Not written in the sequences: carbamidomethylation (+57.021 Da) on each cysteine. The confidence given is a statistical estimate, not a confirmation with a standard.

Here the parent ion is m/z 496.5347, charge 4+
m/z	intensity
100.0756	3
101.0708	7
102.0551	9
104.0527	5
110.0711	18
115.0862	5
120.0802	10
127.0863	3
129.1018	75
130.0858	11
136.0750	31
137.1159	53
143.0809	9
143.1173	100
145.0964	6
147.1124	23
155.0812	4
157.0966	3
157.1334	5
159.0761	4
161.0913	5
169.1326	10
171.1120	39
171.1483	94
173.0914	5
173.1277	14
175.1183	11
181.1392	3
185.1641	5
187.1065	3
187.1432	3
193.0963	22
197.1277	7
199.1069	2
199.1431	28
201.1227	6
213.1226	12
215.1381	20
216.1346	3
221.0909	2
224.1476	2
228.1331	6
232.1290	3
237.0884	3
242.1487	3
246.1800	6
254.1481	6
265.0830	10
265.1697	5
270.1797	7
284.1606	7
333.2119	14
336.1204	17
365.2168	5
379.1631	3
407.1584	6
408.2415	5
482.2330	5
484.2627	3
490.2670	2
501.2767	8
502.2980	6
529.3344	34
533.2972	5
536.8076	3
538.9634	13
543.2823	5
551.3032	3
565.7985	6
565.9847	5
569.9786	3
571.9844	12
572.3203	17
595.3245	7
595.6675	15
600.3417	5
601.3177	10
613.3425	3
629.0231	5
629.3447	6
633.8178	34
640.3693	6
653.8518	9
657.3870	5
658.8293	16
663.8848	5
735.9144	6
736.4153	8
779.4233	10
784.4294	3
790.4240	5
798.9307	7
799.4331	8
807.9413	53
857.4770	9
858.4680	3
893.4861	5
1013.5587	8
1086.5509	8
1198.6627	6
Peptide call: VVAVGSGSKGKGGEIQPVSVK (prob. 99%)
Elemental formula: C86H151N25O28; Theoretical neutral mass: 1982.1160 Da; Backbone bonds with an ion: 12 of 20; Order taken from the database: G7-K9, G10-K11, G12-I15, P17-V18
Fragment assignments: 101.0708 (imm. Q); 102.0551 (imm. E); 129.1018 (y1-H2O); 130.0858 (y1-NH3); 147.1124 (y1); 171.1483 (a2); 199.1431 (b2); 228.1331 (internal AVG); 246.1800 (y2); 265.1697 (y5(2+)); 270.1797 (b3); 284.1606 (internal PVS); 333.2119 (y3); 529.3344 (y5); 538.9634 (y17(3+)); 571.9844 (y18(3+)); 572.3203 (y18(3+)+i); 595.6675 (y19(3+)); 640.3693 (y6-NH3); 657.3870 (y6); 735.9144 (y15(2+)); 736.4153 (y15(2+)+i); 779.4233 (y16(2+)); 798.9307 (y17-H2O(2+)); 799.4331 (y17-NH3(2+)); 807.9413 (y17(2+)); 857.4770 (y18(2+)); 1013.5587 (y10); 1198.6627 (y12)

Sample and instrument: organism=Homo sapiens. Recorded for this sample: material: cell lysate; method: SILAC, Q Exactive; silac pair: MCF-10A vs MCF-7. Fragmentation: HCD.